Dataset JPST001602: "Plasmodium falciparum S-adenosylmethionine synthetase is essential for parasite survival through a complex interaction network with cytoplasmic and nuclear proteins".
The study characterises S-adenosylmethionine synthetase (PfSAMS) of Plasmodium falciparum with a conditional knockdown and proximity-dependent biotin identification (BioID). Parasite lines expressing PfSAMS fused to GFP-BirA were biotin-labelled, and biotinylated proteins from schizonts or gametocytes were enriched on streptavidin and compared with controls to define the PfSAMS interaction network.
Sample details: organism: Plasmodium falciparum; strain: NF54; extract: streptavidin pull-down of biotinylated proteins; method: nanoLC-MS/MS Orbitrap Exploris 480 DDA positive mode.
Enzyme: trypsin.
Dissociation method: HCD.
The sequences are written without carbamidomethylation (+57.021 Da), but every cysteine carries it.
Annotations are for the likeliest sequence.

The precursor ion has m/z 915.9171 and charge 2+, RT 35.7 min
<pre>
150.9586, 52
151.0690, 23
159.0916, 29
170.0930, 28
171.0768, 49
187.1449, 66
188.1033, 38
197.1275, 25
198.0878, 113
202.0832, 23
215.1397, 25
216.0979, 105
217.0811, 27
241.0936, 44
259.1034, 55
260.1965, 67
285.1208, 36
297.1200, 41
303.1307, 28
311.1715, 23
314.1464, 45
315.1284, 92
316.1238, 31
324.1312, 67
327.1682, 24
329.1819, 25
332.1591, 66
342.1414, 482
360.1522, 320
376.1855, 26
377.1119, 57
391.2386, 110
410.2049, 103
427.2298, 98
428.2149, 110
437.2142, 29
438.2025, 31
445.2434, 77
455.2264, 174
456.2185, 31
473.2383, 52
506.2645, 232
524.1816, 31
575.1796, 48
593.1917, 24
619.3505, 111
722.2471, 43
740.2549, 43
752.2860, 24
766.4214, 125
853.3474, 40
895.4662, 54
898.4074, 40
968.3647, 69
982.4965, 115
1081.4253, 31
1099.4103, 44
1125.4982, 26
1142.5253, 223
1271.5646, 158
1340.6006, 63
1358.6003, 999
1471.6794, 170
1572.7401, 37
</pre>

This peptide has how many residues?
16 residues.

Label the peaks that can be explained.
int(TI-CO)	187.1449
int(NT-CO)	188.1033
int(TI-H2O)	197.1275
int(NT-H2O)	198.0878
int(SN)	202.0832
int(TI)	215.1397
int(NT)	216.0979
int(SE)	217.0811
b3-H2O	241.0936
b3	259.1034
y2	260.1965
int(SNT-H2O)	285.1208
int(SNT)	303.1307
int(NTI-H2O)	311.1715
int(NTI)	329.1819
a4	332.1591
b4-H2O	342.1414
b4	360.1522
int(FID)	376.1855
int(SEC)	377.1119
y3	391.2386
a5	445.2434
b5-H2O	455.2264
b5	473.2383
y4	506.2645
int(CSEF)	524.1816
y5	619.3505
y6	766.4214
y7	895.4662
y8	982.4965
y9-NH3	1125.4982
y9	1142.5253
y10	1271.5646
y11-H2O	1340.6006
y11	1358.6003
y12	1471.6794
y13	1572.7401

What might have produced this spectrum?
* GSNTISECSEFIDMLK (confidence 99%)

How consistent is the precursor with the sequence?
theoretical_mz=915.9161; error=+1.1 ppm.

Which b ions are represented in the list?
b3, b4 and b5.

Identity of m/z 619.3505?
The ion y5 gives the peak at m/z 619.3505; it corresponds to the last 5 residues (IDMLK), charge 1+.

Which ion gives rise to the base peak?
For m/z 1358.6003, the assignment is y11: the last 11 residues (SECSEFIDMLK), charge 1+.